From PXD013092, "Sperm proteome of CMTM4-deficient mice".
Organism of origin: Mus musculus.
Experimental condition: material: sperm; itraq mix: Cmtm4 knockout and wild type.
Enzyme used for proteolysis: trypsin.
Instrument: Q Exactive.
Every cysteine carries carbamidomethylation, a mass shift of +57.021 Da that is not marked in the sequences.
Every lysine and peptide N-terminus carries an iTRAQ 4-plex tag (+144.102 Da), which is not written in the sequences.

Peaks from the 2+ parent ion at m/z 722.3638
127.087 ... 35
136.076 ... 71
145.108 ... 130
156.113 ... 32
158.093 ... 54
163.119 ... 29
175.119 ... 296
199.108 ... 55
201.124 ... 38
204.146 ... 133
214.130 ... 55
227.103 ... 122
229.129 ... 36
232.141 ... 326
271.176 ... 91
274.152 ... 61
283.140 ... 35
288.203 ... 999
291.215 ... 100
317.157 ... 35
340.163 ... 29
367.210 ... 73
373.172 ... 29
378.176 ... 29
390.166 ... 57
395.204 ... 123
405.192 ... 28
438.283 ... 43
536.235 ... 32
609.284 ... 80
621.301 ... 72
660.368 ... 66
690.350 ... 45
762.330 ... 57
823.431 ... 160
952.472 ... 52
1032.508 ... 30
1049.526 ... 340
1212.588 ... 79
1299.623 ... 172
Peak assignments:
mz,ion
136.076,imm. Y
145.108,cleaved tag
158.093,y1-NH3+
175.119,y1+
199.108,int PE-CO
201.124,int SL
204.146,a1+
227.103,int PE
232.141,b1+
271.176,y2-NH3+
288.203,y2+
367.210,a2+
373.172,int GSLD
390.166,int YPE
395.204,b2+
621.301,b4+
660.368,y6+
823.431,y7+
952.472,y8+
1032.508,y9-NH3+
1049.526,y9+
1212.588,y10+
ID: SYPEYGSLDLR, probability 0.99
Modified residues: only the fixed ones | Formula: C62[13C]3H98N15[15N]O21 | Matched intensity: 78% | Bond coverage: 7 of 10 | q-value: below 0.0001 | Organism: Mus musculus | Measured neutral mass: 1442.713 Da | Order not shown by the fragments: G6-D9